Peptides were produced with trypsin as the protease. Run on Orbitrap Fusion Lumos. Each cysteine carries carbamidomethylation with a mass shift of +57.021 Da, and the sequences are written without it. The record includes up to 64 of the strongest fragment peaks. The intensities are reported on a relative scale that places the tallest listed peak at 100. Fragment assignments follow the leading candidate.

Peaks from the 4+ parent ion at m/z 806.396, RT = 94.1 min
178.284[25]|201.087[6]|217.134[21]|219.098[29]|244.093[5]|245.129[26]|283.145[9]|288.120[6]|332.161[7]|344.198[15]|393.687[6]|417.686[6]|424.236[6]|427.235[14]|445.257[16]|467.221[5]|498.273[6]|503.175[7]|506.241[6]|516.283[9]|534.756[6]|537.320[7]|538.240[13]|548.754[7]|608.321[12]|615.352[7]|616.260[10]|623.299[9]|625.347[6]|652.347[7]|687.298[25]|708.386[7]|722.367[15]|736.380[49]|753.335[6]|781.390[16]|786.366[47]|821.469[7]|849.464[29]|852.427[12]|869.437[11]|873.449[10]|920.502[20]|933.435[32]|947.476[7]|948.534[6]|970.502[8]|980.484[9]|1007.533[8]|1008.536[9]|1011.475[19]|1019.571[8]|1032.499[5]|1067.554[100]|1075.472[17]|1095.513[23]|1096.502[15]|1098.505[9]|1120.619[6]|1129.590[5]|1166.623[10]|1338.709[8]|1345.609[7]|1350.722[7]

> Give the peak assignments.
y2 = 219.098; y5 = 623.299; y7 = 873.449; y8 = 970.502; y9 = 1067.554; y10 = 1166.623; y12 = 1338.709; b4 = 503.175; b5 = 616.260; b6 = 687.298; b7 = 786.366; b7++ = 393.687; b8 = 933.435; b8++ = 467.221; b9 = 1096.502; b9++ = 548.754; y2-H2O = 201.087; b7-CH4SO = 722.367; b8-CH4SO = 869.437; b9-CH4SO = 1032.499; internal PF-CO = 217.134; internal PF = 245.129; internal TGE = 288.120; internal SPF = 332.161; internal PFV = 344.198; internal PPHL = 445.257; internal PFVTA = 516.283; internal PPHLY = 608.321; internal PFVTAV = 615.352; internal PPHLYQ = 736.380

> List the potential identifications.
AM[Oxidation]HM[Oxidation]LAVFYTGEASPFVTAVPPHLYQIAE
Est. probability: 98%
Alternatives: none

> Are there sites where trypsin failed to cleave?
None were missed.

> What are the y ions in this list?
y2, y5, y7, y8, y9, y10 and y12.